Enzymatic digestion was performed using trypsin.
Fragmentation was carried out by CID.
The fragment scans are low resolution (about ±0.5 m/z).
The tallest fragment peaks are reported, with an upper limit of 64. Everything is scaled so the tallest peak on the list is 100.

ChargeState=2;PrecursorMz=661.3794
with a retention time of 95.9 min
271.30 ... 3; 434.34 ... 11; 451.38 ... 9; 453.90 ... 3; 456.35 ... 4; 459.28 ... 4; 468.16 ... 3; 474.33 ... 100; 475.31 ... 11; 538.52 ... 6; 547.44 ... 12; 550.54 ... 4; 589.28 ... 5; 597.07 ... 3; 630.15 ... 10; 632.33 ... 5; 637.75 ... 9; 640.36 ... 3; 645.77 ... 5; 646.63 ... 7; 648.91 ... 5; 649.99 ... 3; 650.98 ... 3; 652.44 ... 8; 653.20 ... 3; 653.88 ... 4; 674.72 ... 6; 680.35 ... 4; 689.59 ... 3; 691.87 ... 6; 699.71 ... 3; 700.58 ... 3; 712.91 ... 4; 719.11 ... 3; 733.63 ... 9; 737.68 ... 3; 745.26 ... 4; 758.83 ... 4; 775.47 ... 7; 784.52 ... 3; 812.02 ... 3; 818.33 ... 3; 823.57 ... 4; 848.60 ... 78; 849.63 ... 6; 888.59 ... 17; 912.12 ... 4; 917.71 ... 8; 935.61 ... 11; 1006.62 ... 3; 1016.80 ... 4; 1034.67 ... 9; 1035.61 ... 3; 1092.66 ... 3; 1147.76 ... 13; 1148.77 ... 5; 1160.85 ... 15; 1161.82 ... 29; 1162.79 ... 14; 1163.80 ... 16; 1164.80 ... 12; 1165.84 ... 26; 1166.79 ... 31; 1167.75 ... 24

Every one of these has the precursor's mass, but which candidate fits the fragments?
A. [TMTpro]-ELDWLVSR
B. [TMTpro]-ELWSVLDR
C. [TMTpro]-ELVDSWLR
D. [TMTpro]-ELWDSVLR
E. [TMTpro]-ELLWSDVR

Best fit: D

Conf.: firm
Assigned peaks: 474.33 = y(4); 775.47 = y(6); 888.59 = y(7); 434.34 = b(1); 547.44 = b(2); 733.63 = b(3); 848.60 = b(4); 935.61 = b(5); 1034.67 = b(6); 1147.76 = b(7); 271.30 = y(2)-NH3; 456.35 = y(4)-H2O; 917.71 = b(5)-H2O; 1006.62 = a(6); 652.44 = precursor-H2O²⁺; 475.31 = y(4) isotope; 849.63 = b(4) isotope; 1035.61 = b(6) isotope; 1148.77 = b(7) isotope